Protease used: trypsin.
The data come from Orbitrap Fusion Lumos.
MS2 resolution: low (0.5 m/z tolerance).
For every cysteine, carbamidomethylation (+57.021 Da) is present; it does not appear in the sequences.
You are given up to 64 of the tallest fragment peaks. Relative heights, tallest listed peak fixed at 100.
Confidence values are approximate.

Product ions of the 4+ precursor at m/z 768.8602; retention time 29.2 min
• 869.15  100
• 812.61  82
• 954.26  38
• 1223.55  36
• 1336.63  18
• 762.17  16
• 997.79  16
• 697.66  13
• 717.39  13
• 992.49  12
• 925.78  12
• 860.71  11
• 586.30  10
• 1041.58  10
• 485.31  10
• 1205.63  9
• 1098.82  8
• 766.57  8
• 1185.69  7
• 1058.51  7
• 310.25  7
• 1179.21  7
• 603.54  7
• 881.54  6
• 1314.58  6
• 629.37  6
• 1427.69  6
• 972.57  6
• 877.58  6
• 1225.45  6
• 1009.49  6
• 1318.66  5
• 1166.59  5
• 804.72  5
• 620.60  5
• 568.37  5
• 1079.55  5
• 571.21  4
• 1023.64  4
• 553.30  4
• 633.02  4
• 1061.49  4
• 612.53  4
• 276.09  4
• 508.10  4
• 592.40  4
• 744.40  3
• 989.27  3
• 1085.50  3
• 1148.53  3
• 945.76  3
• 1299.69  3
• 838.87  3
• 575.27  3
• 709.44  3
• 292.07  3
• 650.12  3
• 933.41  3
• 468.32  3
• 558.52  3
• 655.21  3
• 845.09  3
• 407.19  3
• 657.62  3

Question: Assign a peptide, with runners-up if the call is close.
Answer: {"KENITMCDSSGIITEERVENGGVNEYK": "99%"}

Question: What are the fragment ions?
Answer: 869.15: y15^2+, 812.61: y14^2+, 954.26: y17^2+, 1223.55: b11, 1336.63: b12, 762.17: y13^2+, 997.79: y18^2+, 697.66: y12^2+, 717.39: b6, 992.49: b8, 925.78: y16^2+, 586.30: b5, 485.31: b4, 1205.63: b11-18, 1098.82: y20^2+, 766.57: y7, 310.25: y2, 877.58: b7, 1009.49: y9, 1318.66: b12-18, 1166.59: b10, 568.37: b5-18, 1079.55: b9, 553.30: y4, 633.02: y11^2+, 1061.49: b9-18, 1148.53: b10-18, 709.44: y6, 468.32: b4-17

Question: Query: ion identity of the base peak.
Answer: The ion y15^2+ gives the peak at m/z 869.15; it corresponds to the last 15 residues (ITEERVENGGVNEYK), charge 2+.